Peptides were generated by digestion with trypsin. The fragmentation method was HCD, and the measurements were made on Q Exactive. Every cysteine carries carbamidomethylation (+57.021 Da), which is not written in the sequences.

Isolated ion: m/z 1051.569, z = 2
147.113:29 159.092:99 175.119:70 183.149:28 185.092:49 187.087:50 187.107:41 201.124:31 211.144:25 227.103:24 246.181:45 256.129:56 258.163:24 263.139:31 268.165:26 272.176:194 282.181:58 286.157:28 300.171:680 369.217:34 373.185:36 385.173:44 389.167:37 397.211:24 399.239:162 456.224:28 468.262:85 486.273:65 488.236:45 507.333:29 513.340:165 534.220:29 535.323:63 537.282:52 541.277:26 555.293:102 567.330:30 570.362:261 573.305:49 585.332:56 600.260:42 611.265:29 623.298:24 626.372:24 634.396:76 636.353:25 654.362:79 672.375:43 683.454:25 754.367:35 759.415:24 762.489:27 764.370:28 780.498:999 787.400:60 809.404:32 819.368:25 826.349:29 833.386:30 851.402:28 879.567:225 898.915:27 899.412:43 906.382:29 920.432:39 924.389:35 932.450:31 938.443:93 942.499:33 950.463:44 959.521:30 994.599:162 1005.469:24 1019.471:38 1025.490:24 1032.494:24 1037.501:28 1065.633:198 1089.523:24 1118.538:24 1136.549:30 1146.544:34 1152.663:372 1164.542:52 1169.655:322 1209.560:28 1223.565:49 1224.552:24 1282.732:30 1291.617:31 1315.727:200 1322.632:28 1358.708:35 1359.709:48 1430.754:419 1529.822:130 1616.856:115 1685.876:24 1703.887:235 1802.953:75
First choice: LWVSSVDYSADVPLGPGIVK, high
PTMs: none | Formula: C98H152N22O29 | Calculated monoisotopic mass: 2101.1096 Da | Intensity explained: 70% | Cleavages seen: 15 of 19 | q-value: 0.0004 | Neutral mass: 2101.123 Da
Peak assignments: y1 at 147.113, immonium W at 159.092, int. PL-28 at 183.149, int. VS at 187.107, int. PL at 211.144, y2 at 246.181, int. PLG at 268.165, a2 at 272.176, int. WV at 286.157, b2 at 300.171, int. WVS at 373.185, int. SSVD at 389.167, b3 at 399.239, b4-18 at 468.262, b4 at 486.273, y5 at 513.340, int. PLGPGI at 535.323, b5-18 at 555.293, y6 at 570.362, b5 at 573.305, b6-18 at 654.362, b6 at 672.375, y8 at 780.498, b7 at 787.400, y9 at 879.567, b8-18 at 932.450, b8 at 950.463, y10 at 994.599, b9 at 1037.501, y11 at 1065.633, y12 at 1152.663, b11 at 1223.565, y13 at 1315.727, b12 at 1322.632, y14 at 1430.754, y15 at 1529.822, y16 at 1616.856, y17-18 at 1685.876, y17 at 1703.887, y18 at 1802.953